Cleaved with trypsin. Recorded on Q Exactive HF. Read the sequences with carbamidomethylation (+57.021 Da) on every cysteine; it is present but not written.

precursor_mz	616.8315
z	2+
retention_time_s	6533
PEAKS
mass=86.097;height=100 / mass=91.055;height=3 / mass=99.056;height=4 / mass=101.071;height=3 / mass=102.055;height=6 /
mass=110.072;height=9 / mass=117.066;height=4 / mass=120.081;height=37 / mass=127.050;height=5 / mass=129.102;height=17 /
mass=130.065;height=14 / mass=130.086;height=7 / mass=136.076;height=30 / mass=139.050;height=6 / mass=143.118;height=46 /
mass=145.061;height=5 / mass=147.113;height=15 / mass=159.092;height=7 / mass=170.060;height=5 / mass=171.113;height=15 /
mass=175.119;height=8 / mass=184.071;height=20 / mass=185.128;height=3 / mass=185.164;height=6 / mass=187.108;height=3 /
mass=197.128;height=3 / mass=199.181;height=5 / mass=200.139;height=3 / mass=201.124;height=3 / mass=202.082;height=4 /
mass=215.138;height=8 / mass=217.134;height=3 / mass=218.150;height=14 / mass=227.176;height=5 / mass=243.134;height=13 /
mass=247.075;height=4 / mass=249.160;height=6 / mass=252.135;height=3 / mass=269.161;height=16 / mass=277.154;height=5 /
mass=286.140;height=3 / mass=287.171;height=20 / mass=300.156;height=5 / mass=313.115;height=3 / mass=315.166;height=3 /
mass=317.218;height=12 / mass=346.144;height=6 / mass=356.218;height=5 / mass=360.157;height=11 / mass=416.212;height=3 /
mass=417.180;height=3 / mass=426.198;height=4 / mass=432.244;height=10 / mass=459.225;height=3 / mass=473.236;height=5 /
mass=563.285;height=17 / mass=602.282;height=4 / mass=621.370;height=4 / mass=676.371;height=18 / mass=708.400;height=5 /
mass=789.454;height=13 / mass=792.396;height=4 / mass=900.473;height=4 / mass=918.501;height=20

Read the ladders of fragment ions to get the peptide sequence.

Precursor: m/z 616.8315; charge: 2+; neutral mass: 1231.648 Da.

y ladder, read from the C-terminal end, beginning with water plus a proton (19.018):
y1 147.113: +128.095 = K
y2 218.150: +71.037 = A
y3 317.218: +99.068 = V
y4 432.244: +115.026 = D
y5 563.285: +131.041 = M
y6 676.371: +113.086 = L/I
y7 789.454: +113.083 = L/I
y8 918.501: +129.047 = E
From the last y ion to the intact peptide (MH+): 314.15 = a gap, perhaps K + W, or Q + W

Take a proton (1.007) as the start and read the b series from the N-terminus:
b2 145.061: +144.054 = a gap, perhaps G + S
b3 202.082: +57.021 = G
b4 315.166: +113.084 = L/I

So far the sequence reads <144.054>GLELLMDVAK, with masses in place of the unread parts. Read L as L or I.

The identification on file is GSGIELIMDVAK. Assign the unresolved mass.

144.054 Da is GS, whose residues add up to 144.053.
Calculated mass 1231.648 Da; observed 1231.648 Da.

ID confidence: 99%
Assignments: 86.097 [imm. L/I], 102.055 [imm. E], 117.066 [a2], 127.050 [b2-18], 129.102 [y1-18], 130.086 [y1-17], 143.118 [int. GI-28], 145.061 [b2], 147.113 [y1], 171.113 [int. GI], 184.071 [b3-18], 199.181 [int. LI-28], 200.139 [y2-18], 201.124 [y2-17], 202.082 [b3], 215.138 [int. IE-28], 218.150 [y2], 227.176 [int. LI], 243.134 [int. IE], 247.075 [int. MD], 286.140 [int. DVA], 287.171 [a4], 300.156 [int. GIE], 315.166 [b4], 317.218 [y3], 346.144 [int. MDV], 356.218 [int. IEL], 360.157 [int. IMD], 417.180 [int. MDVA], 426.198 [b5-18], 432.244 [y4], 459.225 [int. IMDV], 563.285 [y5], 676.371 [y6], 789.454 [y7], 918.501 [y8]